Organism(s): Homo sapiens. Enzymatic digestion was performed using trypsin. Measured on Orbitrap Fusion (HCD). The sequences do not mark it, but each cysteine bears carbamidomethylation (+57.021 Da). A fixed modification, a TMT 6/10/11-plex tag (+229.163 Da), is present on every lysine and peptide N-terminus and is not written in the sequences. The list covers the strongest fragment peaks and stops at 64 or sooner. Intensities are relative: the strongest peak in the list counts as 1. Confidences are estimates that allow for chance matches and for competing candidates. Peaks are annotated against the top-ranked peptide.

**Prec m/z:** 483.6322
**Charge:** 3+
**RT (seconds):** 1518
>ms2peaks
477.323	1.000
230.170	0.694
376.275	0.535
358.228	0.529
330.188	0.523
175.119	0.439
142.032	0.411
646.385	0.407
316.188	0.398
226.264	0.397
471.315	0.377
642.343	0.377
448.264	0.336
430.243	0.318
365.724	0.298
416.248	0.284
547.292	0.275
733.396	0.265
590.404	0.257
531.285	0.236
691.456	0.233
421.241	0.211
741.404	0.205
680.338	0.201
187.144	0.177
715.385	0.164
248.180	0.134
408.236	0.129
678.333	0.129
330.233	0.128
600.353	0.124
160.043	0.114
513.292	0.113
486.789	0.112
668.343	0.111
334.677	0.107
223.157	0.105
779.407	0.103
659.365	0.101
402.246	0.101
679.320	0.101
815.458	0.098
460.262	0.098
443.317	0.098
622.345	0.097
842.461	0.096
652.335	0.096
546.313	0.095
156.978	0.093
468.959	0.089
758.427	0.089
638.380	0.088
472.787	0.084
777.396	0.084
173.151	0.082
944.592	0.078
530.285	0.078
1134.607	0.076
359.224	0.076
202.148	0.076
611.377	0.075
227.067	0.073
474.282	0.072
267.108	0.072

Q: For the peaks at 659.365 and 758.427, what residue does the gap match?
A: The residue matching the gap of 99.062 is valine (V), residue mass 99.068.

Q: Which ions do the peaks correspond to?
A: 376.28 (y1); 477.32 (y2); 590.40 (y3); 691.46 (y4); 659.37 (b4); 330.19 (b4++); 758.43 (b5); 430.24 (b6++); 486.79 (b7++); 513.29 (b3-NH3); 642.34 (b4-NH3); 741.40 (b5-NH3); 842.46 (b6-NH3); 421.24 (b6-H2O++); 316.19 (internal TLT); 230.17 (whole tag)

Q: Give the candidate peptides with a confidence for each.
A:
* RSGEVTLTK, 99%

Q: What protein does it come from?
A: Histone-lysine N-methyltransferase EHMT2 (EHMT2, Q96KQ7), residues 245 to 253.

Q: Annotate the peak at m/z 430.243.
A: m/z 430.243 is due to b6++, that is, the first 6 residues (RSGEVT), charge 2+.

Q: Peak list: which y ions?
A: y1, y2, y3 and y4.